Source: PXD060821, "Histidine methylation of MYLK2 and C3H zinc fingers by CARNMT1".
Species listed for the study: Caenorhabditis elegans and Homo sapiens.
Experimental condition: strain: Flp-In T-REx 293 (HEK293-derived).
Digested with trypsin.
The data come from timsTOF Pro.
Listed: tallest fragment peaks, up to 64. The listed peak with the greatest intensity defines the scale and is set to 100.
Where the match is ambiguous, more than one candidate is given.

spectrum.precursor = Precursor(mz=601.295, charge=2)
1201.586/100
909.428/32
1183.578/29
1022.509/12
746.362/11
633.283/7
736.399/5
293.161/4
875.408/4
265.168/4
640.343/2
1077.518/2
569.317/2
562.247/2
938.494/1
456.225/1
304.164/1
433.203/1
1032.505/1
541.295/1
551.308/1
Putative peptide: [+42.0106]-HLYLAEEER (probable, 90%)
Modified residues: acetylation on the N-terminus | Chemical formula: C53H80N14O18 | Calculated monoisotopic mass: 1200.5775 Da | Intensity explained: 79% | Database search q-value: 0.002 | Source protein: Thyroid transcription factor 1-associated protein 26 (CCDC59, Q9P031) | Location: 95-103 | Organism: Homo sapiens | Precursor neutral mass: 1200.575 Da
Ion assignments: 304.164 is y2, 433.203 is y3, 562.247 is y4, 633.283 is y5, 746.362 is y6, 909.428 is y7, 1022.509 is y8, 293.161 is b2, 456.225 is b3, 640.343 is b5, 265.168 is a2, 1201.586 is precursor